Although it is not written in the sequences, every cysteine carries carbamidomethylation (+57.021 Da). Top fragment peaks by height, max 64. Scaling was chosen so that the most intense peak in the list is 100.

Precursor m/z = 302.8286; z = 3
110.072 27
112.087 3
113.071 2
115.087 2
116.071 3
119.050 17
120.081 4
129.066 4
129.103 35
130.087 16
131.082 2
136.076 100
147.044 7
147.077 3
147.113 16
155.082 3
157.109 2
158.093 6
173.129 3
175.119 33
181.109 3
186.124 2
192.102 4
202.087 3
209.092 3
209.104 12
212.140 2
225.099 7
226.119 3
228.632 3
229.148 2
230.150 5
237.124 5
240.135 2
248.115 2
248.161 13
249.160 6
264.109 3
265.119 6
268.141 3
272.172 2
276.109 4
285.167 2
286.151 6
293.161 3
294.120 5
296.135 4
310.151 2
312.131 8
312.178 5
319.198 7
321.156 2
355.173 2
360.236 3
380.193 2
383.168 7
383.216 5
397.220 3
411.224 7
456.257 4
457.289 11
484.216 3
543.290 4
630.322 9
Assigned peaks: 110.072 -> imm(H), 116.071 -> y2-NH3++, 129.103 -> y1-H2O, 130.087 -> y1-NH3, 136.076 -> imm(Y), 147.113 -> y1, 181.109 -> internal HA-CO, 209.104 -> internal HA, 225.099 -> internal SH, 228.632 -> y4++, 230.150 -> y2-H2O, 248.161 -> y2, 249.160 -> a2, 294.120 -> internal SSH-H2O, 296.135 -> internal SHA, 310.151 -> internal HAT, 312.131 -> internal SSH, 319.198 -> y3, 321.156 -> b6-H2O++, 383.168 -> internal SSHA, 456.257 -> y4, 543.290 -> y5, 630.322 -> y6
Ranked matches:
#1 YLSSHATK [near certain, 99%]
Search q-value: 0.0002 | Order taken from the database: Y1-L2

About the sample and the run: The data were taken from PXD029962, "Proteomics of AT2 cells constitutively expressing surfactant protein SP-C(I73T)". organism=Mus musculus. Sample details: strain: C57BL/6J; material: isolated lung alveolar type 2 cells; genotype: Sftpc I73T knock-in (I73T/CreERT). Digest: trypsin. The instrument in this experiment was Q Exactive HF; ions were fragmented by HCD.